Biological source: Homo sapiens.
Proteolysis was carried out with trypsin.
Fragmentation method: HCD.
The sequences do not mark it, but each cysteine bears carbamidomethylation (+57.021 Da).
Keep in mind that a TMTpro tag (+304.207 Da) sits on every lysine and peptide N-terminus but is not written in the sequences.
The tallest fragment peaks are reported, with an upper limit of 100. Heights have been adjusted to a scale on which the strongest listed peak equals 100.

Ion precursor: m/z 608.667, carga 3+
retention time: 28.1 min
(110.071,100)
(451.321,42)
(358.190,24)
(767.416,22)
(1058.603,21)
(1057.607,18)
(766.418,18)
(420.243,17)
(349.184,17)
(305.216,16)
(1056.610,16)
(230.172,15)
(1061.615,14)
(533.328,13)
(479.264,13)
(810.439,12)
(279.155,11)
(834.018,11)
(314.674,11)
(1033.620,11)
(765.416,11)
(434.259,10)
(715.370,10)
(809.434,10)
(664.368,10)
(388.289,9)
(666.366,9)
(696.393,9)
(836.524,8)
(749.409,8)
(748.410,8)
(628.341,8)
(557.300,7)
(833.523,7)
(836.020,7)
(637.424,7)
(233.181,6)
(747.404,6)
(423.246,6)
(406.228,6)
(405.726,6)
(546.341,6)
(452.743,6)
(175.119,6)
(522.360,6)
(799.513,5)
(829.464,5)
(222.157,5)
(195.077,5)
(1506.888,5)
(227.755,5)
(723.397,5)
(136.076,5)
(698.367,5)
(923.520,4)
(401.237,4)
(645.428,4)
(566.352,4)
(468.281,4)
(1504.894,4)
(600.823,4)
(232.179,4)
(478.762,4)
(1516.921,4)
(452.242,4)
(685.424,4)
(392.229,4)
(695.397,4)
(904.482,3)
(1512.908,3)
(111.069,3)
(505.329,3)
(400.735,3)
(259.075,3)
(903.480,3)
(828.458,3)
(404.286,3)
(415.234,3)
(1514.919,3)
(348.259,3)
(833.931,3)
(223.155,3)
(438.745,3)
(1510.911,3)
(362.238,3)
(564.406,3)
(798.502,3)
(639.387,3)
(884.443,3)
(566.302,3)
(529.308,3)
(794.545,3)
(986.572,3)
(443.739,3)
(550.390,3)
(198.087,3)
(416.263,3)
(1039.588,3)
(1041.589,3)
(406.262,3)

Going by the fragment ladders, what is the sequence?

In neutral form, the 3+ precursor at m/z 608.667 has a mass of 1822.979 Da.

y series, read from the C-terminus, beginning at water plus a proton (19.018):
y1 451.321: +432.303 = K(+304.21)
y2 566.352: +115.031 = D
y3 695.397: +129.045 = E
y4 809.434: +114.037 = N
Remainder from the last y ion to MH+: 1014.55 = a stretch of undetermined residues

The b series goes from the N-terminus, and its starting value is a proton (1.007):
b1 434.259: +433.252 = E with the terminal +304.21
b2 533.328: +99.069 = V
b3 664.368: +131.040 = M
b4 765.416: +101.048 = T

From b 765.416, y 809.434 and the neutral mass: 250.14 = perhaps H + L/I (order unknown)

Result: EVMT[250.14]NEDK, incomplete where a mass is shown.

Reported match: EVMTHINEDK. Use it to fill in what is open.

250.14 Da is HI, whose residues add up to 250.143.
Its calculated mass is 1822.974 Da, and the precursor gives 1822.979.

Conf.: 0.99
Fragment ions: imm(H) at 110.071, intact tag at 305.216, a1 at 406.262, b1 at 434.259, y1 at 451.321, a2 at 505.329, b2 at 533.328, y2 at 566.352, b3 at 664.368, y3 at 695.397, b4-H2O at 747.404, b4 at 765.416, y4 at 809.434